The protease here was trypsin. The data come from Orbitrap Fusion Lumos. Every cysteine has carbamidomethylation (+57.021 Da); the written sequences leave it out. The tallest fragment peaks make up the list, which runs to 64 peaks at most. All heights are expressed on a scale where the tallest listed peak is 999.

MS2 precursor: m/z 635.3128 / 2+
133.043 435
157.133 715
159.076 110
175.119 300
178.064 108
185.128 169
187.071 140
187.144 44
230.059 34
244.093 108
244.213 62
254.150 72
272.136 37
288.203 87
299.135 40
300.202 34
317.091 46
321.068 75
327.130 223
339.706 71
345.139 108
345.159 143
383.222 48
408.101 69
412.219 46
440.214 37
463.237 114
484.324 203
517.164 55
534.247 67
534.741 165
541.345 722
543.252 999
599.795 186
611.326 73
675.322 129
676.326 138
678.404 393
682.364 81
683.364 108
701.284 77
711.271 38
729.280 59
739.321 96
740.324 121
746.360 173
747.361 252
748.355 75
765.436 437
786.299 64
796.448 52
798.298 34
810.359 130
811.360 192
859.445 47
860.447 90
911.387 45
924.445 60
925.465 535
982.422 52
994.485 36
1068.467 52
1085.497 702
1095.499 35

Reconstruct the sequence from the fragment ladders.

The neutral mass of the precursor (m/z 635.3128, 2+) is 1268.611 Da.

y ladder (C-terminus first), start = water + proton (19.018):
y1 175.119: +156.101 = R
y2 288.203: +113.084 = L/I
y4 484.324: +196.121 = a gap that fits P + V (order open)
y5 541.345: +57.021 = G
y6 678.404: +137.059 = H
y7 765.436: +87.032 = S
y8 925.465: +160.029 = C(+57.02)
y9 1085.497: +160.032 = C(+57.02)
MH+ exceeds the last y ion by 184.12, corresponding to a gap that fits A + L/I (order open)

b series | from N-terminus | start H+ (1.007):
b2 185.128: +184.121 = a gap that fits A + L/I (order open)
b3 345.159: +160.031 = C(+57.02)
b 729.280: +384.121 = residues not identified by this step
b 786.299: +57.019 = G
b 982.422: +196.123 = a gap that fits P + V (order open)
b 1095.499: +113.077 = L/I
Spacing between the final b ion and MH+ minus water: 156.11 = R

So far the sequence reads [184.121 Da]CCSHG[196.123 Da]LR, with masses in place of the unread parts. Any L could be I.

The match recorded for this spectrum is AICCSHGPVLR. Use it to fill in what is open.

The gap of 184.121 is AI, calculated 184.121.
The gap of 196.123 is PV, calculated 196.121.
Its calculated mass is 1268.612 Da, and the precursor gives 1268.611.

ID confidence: almost certain
Assignments: imm(C(cam)) 133.043; a(2) 157.133; y(1) 175.119; b(2) 185.128; internal GPV 254.150; y(2) 288.203; internal CC 321.068; y(6)^2+ 339.706; b(3) 345.159; y(7)^2+ 383.222; internal CCS 408.101; y(8)^2+ 463.237; y(4) 484.324; y(9)-H2O^2+ 534.247; y(9)-NH3^2+ 534.741; y(5) 541.345; y(9)^2+ 543.252; y(10)^2+ 599.795; y(6) 678.404; a(6) 701.284; b(6)-H2O 711.271; b(6) 729.280; y(7) 765.436; b(7) 786.299; y(8) 925.465; b(9) 982.422; y(9)-NH3 1068.467; y(9) 1085.497; b(10) 1095.499
Another precursor seems to contribute: DAGTIAGM[Oxidation]NVM[Oxidation]R (2+, m/z 634.29): b(2) 187.071; b(3) 244.093; b(4) 345.139; y(6) 739.321; y(7) 810.359